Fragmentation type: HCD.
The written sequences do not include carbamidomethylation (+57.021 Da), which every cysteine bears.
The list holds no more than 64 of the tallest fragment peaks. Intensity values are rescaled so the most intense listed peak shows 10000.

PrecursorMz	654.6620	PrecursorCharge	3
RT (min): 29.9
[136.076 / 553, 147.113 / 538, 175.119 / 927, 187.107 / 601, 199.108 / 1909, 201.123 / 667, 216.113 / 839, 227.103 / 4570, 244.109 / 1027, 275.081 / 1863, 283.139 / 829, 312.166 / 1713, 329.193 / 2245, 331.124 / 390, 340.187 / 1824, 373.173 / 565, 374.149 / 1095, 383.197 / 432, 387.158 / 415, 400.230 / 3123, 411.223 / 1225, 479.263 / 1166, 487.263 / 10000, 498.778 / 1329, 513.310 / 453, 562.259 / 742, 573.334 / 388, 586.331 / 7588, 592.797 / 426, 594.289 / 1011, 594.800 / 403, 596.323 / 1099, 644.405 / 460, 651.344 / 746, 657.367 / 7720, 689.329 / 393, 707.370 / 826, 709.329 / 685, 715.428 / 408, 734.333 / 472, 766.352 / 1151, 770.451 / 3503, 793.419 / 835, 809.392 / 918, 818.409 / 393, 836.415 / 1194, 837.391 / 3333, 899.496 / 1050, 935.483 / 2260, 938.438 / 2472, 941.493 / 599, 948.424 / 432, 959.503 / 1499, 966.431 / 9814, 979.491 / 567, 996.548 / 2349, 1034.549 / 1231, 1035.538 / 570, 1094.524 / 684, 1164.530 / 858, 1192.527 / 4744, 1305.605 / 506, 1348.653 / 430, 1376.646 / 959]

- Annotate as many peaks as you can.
  175.12 (y1); 329.19 (y3); 400.23 (y4); 487.26 (y5); 586.33 (y6); 657.37 (y7); 770.45 (y8); 899.50 (y9); 996.55 (y10); 498.78 (y10²⁺); 562.26 (b4); 709.33 (b5); 766.35 (b6); 837.39 (b7); 966.43 (b8); 1192.53 (b10); 1305.61 (b11); 1376.65 (b12); 312.17 (y3-NH3); 948.42 (b8-H2O); 809.39 (a7); 938.44 (a8); 1164.53 (a10); 1348.65 (a12); 187.11 (VS internal); 199.11 (EP-CO internal); 227.10 (EP internal); 340.19 (PEL internal); 411.22 (PELA internal)

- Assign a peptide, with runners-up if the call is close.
  FREEFGAEPELAVSAPGR
Reliability: confident, 99%
Lower-ranked matches: none close